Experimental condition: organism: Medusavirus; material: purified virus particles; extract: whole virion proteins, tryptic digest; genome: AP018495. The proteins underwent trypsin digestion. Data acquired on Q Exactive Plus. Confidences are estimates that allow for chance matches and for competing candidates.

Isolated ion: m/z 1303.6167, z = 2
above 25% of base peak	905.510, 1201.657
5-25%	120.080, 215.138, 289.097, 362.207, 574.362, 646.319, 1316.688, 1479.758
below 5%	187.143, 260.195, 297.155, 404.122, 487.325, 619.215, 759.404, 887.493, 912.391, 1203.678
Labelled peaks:
mz,ion
260.195,y2 +LK
487.325,y4 +NI
574.362,y5 +S
905.510,y8 +PSF
1201.657,y11 +PAQ
1316.688,y12 +D
1479.758,y13 +Y
215.138,b2 +TL
362.207,b3 +F
912.391,b7
887.493,y8-H2O
187.143,a2
289.097,int(C(cam)Q)
297.155,int(PAQ)
404.122,int(C(cam)QD)
646.319,int(PSFSNI)
120.080,immonium F
Top hit: TLFFC(cam)QDSQYDPAQPSFSNILK 0.90
Modifications: carbamidomethylation on C5
Elemental formula: C118H172N28O37S
Theoretical neutral mass: 2605.2159 Da
Error: +1.1 ppm
Intensity explained: 96%
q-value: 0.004
Observed mass: 2605.219 Da
Residues the ladder does not order: T1-L2, F4-D7, S8-Q9, P12-Q14, P15-F17, N19-I20, L21-K22